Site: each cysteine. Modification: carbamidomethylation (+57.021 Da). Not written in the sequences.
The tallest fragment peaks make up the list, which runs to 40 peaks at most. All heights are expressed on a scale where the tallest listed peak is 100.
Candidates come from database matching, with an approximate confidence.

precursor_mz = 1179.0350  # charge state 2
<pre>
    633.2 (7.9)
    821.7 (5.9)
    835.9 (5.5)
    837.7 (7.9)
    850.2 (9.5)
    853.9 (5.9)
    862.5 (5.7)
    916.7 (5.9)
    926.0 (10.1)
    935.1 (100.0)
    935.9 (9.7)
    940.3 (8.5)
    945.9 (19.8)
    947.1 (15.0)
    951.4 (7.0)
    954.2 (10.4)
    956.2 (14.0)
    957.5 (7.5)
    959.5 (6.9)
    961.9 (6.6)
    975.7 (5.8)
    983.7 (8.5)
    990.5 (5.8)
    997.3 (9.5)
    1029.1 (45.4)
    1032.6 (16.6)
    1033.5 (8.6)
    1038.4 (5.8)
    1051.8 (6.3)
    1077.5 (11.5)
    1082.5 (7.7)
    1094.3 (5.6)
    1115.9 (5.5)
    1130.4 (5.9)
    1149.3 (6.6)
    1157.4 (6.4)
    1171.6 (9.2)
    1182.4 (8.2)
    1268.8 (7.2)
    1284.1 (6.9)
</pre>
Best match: TAEPDADEEETHPVDLSSLSSK
Confidence in the match: 45%
Competing matches: none found
Precursor neutral mass: 2356.055 Da
Annotated peaks:
y9	935.1
b9-H2O	940.3
y10	1032.6
y10 M+1	1033.5

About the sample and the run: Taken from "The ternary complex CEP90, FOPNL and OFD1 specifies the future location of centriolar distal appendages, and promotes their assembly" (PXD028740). Organism(s): Homo sapiens. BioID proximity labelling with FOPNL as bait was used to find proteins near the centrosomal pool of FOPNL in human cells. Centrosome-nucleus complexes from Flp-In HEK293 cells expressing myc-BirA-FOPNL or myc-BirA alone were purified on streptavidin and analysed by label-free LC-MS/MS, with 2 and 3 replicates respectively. Sample details: strain: HEK293 Flp-In T-REx; material: centrosome-nucleus complexes; extract: streptavidin pull-down (BioID). The peptides result from digestion with trypsin. Fragmentation by CID; spectra measured on Orbitrap Fusion. Fragment masses are of low resolution, good to about 0.5 m/z.